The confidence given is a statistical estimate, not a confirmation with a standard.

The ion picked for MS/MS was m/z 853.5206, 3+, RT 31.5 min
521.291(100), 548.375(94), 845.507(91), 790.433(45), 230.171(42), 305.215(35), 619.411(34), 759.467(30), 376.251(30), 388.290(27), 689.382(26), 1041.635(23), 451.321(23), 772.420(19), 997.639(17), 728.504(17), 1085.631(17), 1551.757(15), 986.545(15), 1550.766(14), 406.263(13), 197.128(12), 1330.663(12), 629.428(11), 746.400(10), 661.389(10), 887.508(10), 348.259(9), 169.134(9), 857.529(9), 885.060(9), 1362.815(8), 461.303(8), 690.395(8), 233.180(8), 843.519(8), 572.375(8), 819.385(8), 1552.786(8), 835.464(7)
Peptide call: [+304.2071]-TDPATPVVK[+304.2071]PVPEAPK[+304.2071] (confidence 99%)
Calculated mass: 2557.5301 Da; Intensity explained: 71%; Bond coverage: 11 of 15; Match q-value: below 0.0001; Taxon: Mus musculus; Observed mass: 2557.540 Da; Order not shown by the fragments: P3-A4, P6-V7, P10-V11, P12-E13
Interpreted peaks:
521.291 b2
548.375 y2
845.507 y5
790.433 b5
305.215 intact tag
619.411 y3
759.467 b9 2+
689.382 b4
1041.635 y7
451.321 y1
772.420 b5-H2O
728.504 int PVVK[+304.2071]
1085.631 b8
986.545 b7
406.263 b1
197.128 int PV
629.428 int VK[+304.2071]P
661.389 a4
169.134 int PV-CO
857.529 b11 2+
885.060 y11 2+

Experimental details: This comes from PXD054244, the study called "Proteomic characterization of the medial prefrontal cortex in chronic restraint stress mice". Species: Mus musculus. Sample details: material: medial prefrontal cortex. Protease for the digest: trypsin. The mass spectrometer was Orbitrap Fusion Lumos.